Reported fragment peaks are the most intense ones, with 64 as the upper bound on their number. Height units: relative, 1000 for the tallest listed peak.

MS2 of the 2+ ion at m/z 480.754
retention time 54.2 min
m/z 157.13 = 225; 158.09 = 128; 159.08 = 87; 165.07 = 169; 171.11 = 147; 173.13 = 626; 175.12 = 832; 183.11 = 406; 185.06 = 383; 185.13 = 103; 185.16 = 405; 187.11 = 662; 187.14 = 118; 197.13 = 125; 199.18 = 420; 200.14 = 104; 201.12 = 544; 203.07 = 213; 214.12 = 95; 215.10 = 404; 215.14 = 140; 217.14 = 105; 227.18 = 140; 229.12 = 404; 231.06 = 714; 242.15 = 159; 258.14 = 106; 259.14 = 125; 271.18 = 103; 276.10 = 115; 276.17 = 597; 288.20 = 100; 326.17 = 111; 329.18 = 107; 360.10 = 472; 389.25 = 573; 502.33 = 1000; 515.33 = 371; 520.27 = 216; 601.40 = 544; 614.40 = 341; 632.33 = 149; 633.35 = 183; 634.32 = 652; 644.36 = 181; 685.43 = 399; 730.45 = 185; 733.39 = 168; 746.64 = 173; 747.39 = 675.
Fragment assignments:
y1 +R 175.12
y2 +T 276.17
y3 +I 389.25
y4 +L 502.33
y5 +V 601.40
y6 +E 730.45
b2 +DD 231.06
b3 +E 360.10
y1-NH3 158.09
y2-NH3 259.14
a2 203.07
Suggested sequence: DDEVLITR (secure)
Mods: none
Molecular formula: C40H69N11O16
Monoisotopic mass: 959.4924 Da
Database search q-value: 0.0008
Observed mass: 959.493 Da
Order not fixed by the main ion series: none

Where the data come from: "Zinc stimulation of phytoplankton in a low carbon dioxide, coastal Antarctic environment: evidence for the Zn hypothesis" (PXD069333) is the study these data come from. Cleaved with trypsin. Measured on Orbitrap Fusion.